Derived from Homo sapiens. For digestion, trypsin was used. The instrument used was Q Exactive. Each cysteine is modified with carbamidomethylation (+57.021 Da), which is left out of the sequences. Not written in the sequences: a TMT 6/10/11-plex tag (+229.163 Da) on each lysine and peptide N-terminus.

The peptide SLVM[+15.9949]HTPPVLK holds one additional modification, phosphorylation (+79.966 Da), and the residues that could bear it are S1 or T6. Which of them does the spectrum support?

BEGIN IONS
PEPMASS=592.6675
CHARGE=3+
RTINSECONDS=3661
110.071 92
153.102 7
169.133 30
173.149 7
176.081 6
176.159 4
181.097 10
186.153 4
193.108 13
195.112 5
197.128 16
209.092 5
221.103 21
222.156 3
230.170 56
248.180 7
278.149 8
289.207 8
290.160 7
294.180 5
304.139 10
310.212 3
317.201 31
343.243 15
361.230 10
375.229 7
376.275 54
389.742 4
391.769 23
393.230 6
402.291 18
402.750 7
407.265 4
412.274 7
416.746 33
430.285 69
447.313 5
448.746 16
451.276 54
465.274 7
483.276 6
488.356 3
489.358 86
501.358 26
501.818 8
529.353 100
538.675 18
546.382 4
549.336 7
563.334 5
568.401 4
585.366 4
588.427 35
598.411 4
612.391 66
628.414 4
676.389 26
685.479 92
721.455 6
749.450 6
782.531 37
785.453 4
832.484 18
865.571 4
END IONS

b1 at 317.201, b2 at 430.285 and b3 at 529.353: consistent with T6, not with S1. site: T6 | peptide: SLVM[+15.9949]HT[+79.9663]PPVLK.

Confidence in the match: near certain, 99%
Peak identities: b3 = 529.35, y4 = 685.48, Imm-H = 110.07, y2 = 489.36, b2 = 430.29, b4-CH4SO = 612.39, whole tag = 230.17, y1 = 376.28, y5 = 782.53, y3 = 588.43, b1 = 317.20, int(PV-CO) = 169.13, a3 = 501.36, b4 = 676.39, y5++ = 391.77, a2 = 402.29, b6-H3PO4++ = 448.75, int(PV) = 197.13, y4++ = 343.24, a1 = 289.21, y7-H3PO4++ = 501.82, b2-H2O = 412.27, b5-CH4SO = 749.45, int(PPV) = 294.18, int(PP) = 195.11, int(PPVL) = 407.27, y6-H3PO4 = 865.57, int(PVL) = 310.21